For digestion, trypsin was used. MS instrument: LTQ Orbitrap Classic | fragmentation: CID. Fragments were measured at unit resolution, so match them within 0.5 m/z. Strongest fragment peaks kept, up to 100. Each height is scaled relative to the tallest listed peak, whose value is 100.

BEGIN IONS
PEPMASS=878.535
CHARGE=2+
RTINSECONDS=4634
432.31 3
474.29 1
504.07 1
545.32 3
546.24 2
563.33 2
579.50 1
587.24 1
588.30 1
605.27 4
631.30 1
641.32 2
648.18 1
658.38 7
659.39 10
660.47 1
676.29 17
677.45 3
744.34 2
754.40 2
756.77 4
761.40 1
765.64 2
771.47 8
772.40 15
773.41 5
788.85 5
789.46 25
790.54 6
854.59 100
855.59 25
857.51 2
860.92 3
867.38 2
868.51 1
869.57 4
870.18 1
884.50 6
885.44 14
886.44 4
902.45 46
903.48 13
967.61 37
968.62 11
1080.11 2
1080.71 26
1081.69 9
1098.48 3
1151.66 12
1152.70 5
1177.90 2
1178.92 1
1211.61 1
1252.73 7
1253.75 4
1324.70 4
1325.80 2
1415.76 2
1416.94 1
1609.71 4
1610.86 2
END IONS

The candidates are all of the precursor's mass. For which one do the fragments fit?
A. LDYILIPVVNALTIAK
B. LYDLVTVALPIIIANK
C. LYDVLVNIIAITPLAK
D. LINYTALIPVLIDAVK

Choice D, LINYTALIPVLIDAVK. Compare the matched b and y ions: 5 for A, 2 for B, 2 for C and 19 for D.

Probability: 99%
Peak identities:
| m/z | ion |
|---|---|
| 854.59 | y8 |
| 902.45 | b8 |
| 967.61 | y9 |
| 1080.71 | y10 |
| 855.59 | y8 M+1 |
| 789.46 | b7 |
| 676.29 | b6 |
| 772.40 | b7-NH3 |
| 885.44 | b8-NH3 |
| 903.48 | b8 M+1 |
| 1151.66 | y11 |
| 968.62 | y9 M+1 |
| 659.39 | b6-NH3 |
| 1081.69 | y10 M+1 |
| 771.47 | b7-H2O |
| 1252.73 | y12 |
| 790.54 | b7 M+1 |
| 884.50 | b8-H2O |
| 1152.70 | y11 M+1 |
| 773.41 | b7-NH3 M+1 |
| 1324.70 | b12 |
| 886.44 | b8-NH3 M+1 |
| 869.57 | prec-H2O(2+) |
| 605.27 | b5 |
| 1253.75 | y12 M+1 |
| 432.31 | y4 |
| 677.45 | b6 M+1 |
| 1098.48 | b10 |
| 545.32 | y5 |
| 765.64 | y14(2+) |
| 641.32 | y6-NH3 |
| 1325.80 | b12 M+1 |
| 587.24 | b5-H2O |
| 660.47 | b6-NH3 M+1 |